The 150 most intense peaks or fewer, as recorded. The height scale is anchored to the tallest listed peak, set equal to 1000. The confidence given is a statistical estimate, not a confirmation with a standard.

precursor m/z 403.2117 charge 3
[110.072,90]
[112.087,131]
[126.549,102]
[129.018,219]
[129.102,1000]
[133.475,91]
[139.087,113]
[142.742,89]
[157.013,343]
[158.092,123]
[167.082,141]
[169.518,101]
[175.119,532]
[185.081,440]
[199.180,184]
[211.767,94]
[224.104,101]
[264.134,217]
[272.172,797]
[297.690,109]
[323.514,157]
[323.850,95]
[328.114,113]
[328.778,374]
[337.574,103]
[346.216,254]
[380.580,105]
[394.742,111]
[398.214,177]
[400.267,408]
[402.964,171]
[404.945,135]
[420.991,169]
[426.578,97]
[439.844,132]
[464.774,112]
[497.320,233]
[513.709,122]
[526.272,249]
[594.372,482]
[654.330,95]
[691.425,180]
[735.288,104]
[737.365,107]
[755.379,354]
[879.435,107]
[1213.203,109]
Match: LLKTQGAGS(+79.97)PR, probability 99%
Modified residues: phosphorylation on S9 | Chemical formula: C48H87N16O18P | Monoisotopic mass: 1206.6122 Da | Precursor mass error: +0.9 ppm | Matched intensity: 28% | Protein match: Dystrobrevin alpha (DTNA, Q9Y4J8) | Position in protein: 552-562 | Organism: Homo sapiens | Measured neutral mass: 1206.613 Da
Ions assigned: 112.087 imm R-NH3 | 158.092 y1-NH3 | 175.119 y1 | 199.180 a2 | 272.172 y2 | 398.214 y4-H3PO4 | 526.272 y6-H3PO4 | 654.330 y7-H3PO4 | 735.288 y7-NH3 | 755.379 y8-H3PO4

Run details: Organism: Homo sapiens. The sample: material: cultured cells (cell line). Instrument | Q Exactive HF.